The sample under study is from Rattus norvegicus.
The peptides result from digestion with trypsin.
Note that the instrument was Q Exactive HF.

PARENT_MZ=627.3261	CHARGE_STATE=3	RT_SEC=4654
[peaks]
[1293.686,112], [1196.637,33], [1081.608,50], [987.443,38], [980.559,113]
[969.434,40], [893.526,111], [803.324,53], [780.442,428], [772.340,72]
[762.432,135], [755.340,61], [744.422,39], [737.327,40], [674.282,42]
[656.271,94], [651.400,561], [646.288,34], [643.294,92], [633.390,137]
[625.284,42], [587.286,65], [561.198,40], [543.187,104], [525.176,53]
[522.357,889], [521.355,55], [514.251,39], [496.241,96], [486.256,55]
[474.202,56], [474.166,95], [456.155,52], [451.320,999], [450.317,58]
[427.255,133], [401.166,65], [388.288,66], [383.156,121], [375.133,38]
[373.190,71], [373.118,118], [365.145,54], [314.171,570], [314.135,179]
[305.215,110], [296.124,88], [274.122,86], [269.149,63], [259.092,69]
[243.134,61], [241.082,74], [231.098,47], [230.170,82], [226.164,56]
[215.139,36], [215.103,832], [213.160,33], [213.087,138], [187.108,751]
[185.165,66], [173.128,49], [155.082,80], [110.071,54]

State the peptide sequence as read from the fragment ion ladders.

The precursor's neutral mass is 1878.956 Da, given m/z 627.3261 and charge 3+.

y fragments, read from the C-terminus, starting with one water and one proton (19.018):
y1 451.320: +432.302 = K(+304.21)
y2 522.357: +71.037 = A
y3 651.400: +129.043 = E
y4 780.442: +129.042 = E
y5 893.526: +113.084 = L/I
y6 980.559: +87.033 = S
y7 1081.608: +101.049 = T
y8 1196.637: +115.029 = D
y9 1293.686: +97.049 = P
From the final y ion to the whole peptide (MH+): 586.28 = an unresolved gap

b series from the N-terminal end, starting value H+ (1.007):
b2 215.103: +214.096 = possibly D + V
b3 314.171: +99.068 = V
b4 427.255: +113.084 = L/I
b5 587.286: +160.031 = C(+57.02)
b? 987.443: +400.157 = an unresolved gap

So far the sequence reads <gap 214.096>VLC[Carbamidomethyl]PDTSLEEAK[TMTpro], with masses in place of the unread parts. L stands for leucine or isoleucine, which have the same mass.

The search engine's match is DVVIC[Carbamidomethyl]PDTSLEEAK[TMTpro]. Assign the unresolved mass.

- DV: calculated 214.095, observed 214.096
Peptide mass: 1878.957 Da (calculated).

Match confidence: 0.99
Peak labels: VI-CO internal 185.165, a2 187.108, PD internal 213.087, VI internal 213.160, b2 215.103, LE-CO internal 215.139, y1^2 226.164, EE-CO internal 231.098, EE-H2O internal 241.082, LE internal 243.134, EE internal 259.092, IC[Carbamidomethyl] internal 274.122, PDT-H2O internal 296.124, whole tag 305.215, PDT internal 314.135, b3 314.171, C[Carbamidomethyl]PD internal 373.118, VIC[Carbamidomethyl] internal 373.190, PDTS internal 401.166, b4 427.255, y1 451.320, C[Carbamidomethyl]PDT internal 474.166, PDTSL internal 514.251, y2 522.357, b5 587.286, y3-H2O 633.390, PDTSLE internal 643.294, y3 651.400, y4-H2O 762.432, y4 780.442, y5 893.526, b9-H2O 969.434, y6 980.559, b9 987.443, y7 1081.608, y8 1196.637, y9 1293.686